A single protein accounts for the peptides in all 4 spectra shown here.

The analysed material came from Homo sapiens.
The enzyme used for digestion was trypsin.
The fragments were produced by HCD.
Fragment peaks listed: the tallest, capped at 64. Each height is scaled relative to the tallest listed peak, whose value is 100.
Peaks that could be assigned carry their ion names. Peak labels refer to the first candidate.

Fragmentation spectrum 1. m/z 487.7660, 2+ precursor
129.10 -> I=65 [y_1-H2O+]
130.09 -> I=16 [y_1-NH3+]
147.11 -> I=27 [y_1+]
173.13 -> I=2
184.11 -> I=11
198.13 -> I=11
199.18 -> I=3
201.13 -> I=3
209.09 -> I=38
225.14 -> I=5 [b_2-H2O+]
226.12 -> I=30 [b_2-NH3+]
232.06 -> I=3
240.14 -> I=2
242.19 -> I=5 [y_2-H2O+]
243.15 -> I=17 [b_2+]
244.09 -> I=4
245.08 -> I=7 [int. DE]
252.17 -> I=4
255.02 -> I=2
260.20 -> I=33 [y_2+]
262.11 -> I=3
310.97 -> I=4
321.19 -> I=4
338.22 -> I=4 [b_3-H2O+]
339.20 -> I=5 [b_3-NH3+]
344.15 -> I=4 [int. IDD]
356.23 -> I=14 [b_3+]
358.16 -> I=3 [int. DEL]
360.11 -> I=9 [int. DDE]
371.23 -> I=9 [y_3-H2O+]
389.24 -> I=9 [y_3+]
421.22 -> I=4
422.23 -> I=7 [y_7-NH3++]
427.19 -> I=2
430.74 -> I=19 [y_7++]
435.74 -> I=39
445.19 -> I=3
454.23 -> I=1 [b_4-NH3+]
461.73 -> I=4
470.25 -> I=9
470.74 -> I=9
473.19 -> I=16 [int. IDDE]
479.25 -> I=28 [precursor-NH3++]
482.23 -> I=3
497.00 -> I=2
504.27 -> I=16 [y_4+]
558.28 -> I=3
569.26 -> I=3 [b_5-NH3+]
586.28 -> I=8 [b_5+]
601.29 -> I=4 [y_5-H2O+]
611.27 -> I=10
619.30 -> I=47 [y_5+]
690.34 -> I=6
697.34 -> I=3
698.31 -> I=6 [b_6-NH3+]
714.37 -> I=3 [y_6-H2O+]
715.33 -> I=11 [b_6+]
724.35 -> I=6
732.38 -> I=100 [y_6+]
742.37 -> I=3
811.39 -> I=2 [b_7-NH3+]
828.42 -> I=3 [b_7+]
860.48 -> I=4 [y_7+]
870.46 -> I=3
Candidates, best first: {"NKIDDELK": "high, 99%"}

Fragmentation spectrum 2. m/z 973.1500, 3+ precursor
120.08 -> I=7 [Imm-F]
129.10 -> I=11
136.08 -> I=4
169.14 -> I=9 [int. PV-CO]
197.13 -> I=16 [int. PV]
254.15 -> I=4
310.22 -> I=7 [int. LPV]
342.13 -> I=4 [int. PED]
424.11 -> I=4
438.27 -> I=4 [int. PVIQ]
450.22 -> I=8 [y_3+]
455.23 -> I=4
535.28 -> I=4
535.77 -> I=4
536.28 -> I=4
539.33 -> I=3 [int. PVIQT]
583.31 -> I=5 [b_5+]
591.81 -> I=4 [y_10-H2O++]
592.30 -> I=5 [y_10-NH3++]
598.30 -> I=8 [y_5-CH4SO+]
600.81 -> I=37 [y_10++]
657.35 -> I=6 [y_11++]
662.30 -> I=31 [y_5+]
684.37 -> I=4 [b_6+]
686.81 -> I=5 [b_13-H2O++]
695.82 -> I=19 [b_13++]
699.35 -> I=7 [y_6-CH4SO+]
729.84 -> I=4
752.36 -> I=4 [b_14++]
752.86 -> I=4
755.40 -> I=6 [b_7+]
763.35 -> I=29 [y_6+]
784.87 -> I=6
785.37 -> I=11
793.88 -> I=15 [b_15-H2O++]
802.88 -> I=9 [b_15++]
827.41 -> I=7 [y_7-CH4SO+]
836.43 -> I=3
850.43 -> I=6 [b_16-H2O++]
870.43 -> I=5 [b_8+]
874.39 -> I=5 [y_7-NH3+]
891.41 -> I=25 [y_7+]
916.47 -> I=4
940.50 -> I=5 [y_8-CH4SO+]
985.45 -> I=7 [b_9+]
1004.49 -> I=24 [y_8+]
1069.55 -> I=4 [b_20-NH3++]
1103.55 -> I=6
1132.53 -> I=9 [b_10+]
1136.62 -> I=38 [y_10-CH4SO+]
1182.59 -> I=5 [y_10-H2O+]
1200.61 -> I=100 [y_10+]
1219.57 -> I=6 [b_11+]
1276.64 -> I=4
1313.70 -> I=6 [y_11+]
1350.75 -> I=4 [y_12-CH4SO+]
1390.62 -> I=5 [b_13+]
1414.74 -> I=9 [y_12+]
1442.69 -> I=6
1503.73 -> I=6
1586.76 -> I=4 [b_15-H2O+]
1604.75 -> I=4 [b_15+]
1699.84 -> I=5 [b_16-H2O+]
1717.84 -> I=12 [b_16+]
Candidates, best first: {"KPEDLTADDFSNGLTLPVIQTPDM[Oxidation]QR": "fairly high, 90%"}

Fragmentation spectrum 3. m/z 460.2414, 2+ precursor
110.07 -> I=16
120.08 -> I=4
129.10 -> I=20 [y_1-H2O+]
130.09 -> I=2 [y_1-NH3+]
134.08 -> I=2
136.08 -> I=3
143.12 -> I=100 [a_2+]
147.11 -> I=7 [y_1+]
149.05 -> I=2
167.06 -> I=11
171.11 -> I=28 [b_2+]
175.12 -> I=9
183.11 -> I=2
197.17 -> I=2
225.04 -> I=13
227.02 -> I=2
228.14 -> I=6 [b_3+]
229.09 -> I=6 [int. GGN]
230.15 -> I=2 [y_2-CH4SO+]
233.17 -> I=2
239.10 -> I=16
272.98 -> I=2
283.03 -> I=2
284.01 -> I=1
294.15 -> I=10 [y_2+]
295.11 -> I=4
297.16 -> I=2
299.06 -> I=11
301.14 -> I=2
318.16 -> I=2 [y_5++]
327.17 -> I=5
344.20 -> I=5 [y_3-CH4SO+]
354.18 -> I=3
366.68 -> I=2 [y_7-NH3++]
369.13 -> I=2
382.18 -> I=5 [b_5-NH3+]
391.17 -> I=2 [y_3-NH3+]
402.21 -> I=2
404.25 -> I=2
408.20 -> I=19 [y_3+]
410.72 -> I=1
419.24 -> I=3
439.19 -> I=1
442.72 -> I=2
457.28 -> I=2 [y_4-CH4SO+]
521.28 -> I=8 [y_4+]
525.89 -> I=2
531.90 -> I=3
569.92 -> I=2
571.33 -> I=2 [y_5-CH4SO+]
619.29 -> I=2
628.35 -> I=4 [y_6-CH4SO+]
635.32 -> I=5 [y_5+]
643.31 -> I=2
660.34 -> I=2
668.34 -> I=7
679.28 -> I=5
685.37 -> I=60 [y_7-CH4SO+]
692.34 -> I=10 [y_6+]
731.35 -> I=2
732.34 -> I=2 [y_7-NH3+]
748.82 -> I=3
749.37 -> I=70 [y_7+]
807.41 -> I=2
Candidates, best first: {"GLGGNLNM[Oxidation]K": "high, 99%"}

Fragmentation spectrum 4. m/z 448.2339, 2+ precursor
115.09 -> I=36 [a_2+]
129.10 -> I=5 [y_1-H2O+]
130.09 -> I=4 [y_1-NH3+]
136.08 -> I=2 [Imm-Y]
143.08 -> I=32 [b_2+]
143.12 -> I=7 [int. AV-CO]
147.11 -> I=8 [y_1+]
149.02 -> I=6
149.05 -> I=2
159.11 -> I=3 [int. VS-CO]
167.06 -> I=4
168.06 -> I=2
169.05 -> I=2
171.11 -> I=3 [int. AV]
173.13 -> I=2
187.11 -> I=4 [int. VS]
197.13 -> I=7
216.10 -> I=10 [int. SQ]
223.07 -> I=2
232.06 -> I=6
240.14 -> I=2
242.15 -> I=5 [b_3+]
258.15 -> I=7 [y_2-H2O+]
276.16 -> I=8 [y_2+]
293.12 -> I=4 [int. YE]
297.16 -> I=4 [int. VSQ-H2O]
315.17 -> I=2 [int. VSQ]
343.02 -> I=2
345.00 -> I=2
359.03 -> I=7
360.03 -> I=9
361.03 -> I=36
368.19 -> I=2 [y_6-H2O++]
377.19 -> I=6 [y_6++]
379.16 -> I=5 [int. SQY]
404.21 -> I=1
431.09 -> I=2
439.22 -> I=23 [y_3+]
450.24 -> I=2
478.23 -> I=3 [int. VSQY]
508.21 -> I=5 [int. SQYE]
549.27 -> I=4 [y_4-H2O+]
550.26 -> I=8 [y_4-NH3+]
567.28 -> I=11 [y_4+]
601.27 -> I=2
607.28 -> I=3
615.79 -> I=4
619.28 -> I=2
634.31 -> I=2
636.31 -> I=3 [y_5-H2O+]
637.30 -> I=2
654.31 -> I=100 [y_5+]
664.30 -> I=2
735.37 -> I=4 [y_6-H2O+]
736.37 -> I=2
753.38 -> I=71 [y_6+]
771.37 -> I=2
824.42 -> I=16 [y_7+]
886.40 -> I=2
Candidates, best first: {"AAVSQYEK": "high, 99%"}

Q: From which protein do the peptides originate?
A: Cytoplasmic dynein 2 heavy chain 1 (DYNC2H1, Q8NCM8).